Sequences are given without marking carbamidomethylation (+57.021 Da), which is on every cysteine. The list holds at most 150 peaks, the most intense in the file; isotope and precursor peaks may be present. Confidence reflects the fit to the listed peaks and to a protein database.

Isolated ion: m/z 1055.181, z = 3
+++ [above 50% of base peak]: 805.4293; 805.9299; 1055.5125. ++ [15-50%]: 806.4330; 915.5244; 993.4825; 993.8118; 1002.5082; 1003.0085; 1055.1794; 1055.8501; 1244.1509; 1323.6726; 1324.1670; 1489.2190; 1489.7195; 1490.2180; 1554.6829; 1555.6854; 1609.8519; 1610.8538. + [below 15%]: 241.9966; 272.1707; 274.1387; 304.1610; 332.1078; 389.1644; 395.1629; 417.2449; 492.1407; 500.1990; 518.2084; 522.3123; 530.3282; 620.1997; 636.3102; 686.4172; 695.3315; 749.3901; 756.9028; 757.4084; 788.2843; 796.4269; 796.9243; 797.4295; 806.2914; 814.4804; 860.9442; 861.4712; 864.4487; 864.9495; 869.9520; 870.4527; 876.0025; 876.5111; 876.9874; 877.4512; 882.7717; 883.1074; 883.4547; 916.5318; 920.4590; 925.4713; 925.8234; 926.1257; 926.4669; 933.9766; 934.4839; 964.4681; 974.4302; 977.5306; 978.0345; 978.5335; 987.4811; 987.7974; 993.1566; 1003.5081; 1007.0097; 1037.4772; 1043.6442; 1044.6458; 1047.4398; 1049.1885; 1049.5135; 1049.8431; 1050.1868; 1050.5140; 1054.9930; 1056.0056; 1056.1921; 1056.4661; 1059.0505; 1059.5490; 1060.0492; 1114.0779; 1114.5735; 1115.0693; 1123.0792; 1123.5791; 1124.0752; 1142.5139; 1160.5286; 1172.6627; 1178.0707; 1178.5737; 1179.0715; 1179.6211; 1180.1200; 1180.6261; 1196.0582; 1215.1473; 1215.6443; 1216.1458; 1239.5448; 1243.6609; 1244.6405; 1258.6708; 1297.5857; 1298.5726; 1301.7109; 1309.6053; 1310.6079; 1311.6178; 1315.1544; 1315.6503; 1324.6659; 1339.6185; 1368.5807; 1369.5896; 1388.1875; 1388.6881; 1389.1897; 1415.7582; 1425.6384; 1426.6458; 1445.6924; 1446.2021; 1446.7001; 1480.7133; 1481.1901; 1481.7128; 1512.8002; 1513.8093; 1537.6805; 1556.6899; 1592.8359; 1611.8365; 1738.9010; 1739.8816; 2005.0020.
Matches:
* SVSDECGALQIHQEPPNEEKTQGVLLER, probability 99%
Chemical formula: C132H215N39O49S
Monoisotopic mass: 3162.5252 Da
Explained intensity: 80%
Bonds covered: 24 of 27
Protein: Probable ATP-dependent RNA helicase DDX52 (Ddx52, Q8K301)
Order not fixed by the main ion series: S1-V2, G23-V24, E27-R28
Fragment assignments:
304.1610 y2 +ER
417.2449 y3 +L
530.3282 y4 +L
686.4172 y6 +GV
814.4804 y7 +Q
915.5244 y8 +T
522.3123 y9 2+ +K
1172.6627 y10 +E
1301.7109 y11 +E
1415.7582 y12 +N
1512.8002 y13 +P
756.9028 y13 2+
1609.8519 y14 +P
805.4293 y14 2+
1738.9010 y15 +E
869.9520 y15 2+
933.9766 y16 2+ +Q
1002.5082 y17 2+ +H
1059.0505 y18 2+ +I
1123.0792 y19 2+ +Q
1179.6211 y20 2+ +L
1215.1473 y21 2+ +A
1243.6609 y22 2+ +G
1323.6726 y23 2+ +C
1388.1875 y24 2+ +E
1445.6924 y25 2+ +D
1489.2190 y26 2+ +S
993.1566 y26 3+
274.1387 b3 +SVS
389.1644 b4 +D
518.2084 b5 +E
806.2914 b8 +CGA
1047.4398 b10 +LQ
1160.5286 b11 +I
1297.5857 b12 +H
1425.6384 b13 +Q
1554.6829 b14 +E
1592.8359 y14-NH3
796.4269 y14-H2O 2+
796.9243 y14-NH3 2+
860.9442 y15-H2O 2+
925.4713 y16-NH3 2+
1114.0779 y19-H2O 2+
1114.5735 y19-NH3 2+
1315.1544 y23-NH3 2+
1480.7133 y26-NH3 2+
500.1990 b5-H2O
788.2843 b8-H2O
1142.5139 b11-H2O
1055.1794 prec 3+
332.1078 int(SDE)
395.1629 int(HQE)
492.1407 int(SDEC)
695.3315 int(PPNEEK)
757.4084 y13 2+ 13C
797.4295 y14-NH3 2+ 13C
805.9299 y14 2+ 13C
806.4330 y14 2+ 13C2
870.4527 y15 2+ 13C
916.5318 y8 13C
934.4839 y16 2+ 13C
993.4825 y26 3+ 13C
993.8118 y26 3+ 13C2
1003.0085 y17 2+ 13C
1003.5081 y17 2+ 13C2
1055.5125 prec 3+ 13C
1055.8501 prec 3+ 13C2
1056.1921 prec 3+ 13C3
1059.5490 y18 2+ 13C
1060.0492 y18 2+ 13C2
1115.0693 y19-NH3 2+ 13C
1123.5791 y19 2+ 13C
1124.0752 y19 2+ 13C2
1180.1200 y20 2+ 13C
1180.6261 y20 2+ 13C2
1215.6443 y21 2+ 13C
1216.1458 y21 2+ 13C2
1244.1509 y22 2+ 13C
1244.6405 y22 2+ 13C2
1298.5726 b12 13C
1315.6503 y23-NH3 2+ 13C
1324.1670 y23 2+ 13C
1324.6659 y23 2+ 13C2
1388.6881 y24 2+ 13C
1389.1897 y24 2+ 13C2
1426.6458 b13 13C
1446.2021 y25 2+ 13C
1446.7001 y25 2+ 13C2
1489.7195 y26 2+ 13C
1490.2180 y26 2+ 13C2
1513.8093 y13 13C
1555.6854 b14 13C
1556.6899 b14 13C2
1610.8538 y14 13C
1611.8365 y14 13C2
1739.8816 y15 13C

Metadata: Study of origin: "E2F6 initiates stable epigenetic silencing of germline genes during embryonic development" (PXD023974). Sample: Mus musculus. Sample conditions: strain: E14TG2a embryonic stem cells; material: nuclear extract; genotype: 3xHA-E2F6 expressing; treatment: anti-HA immunoprecipitation. The instrument in this experiment was Q Exactive Plus.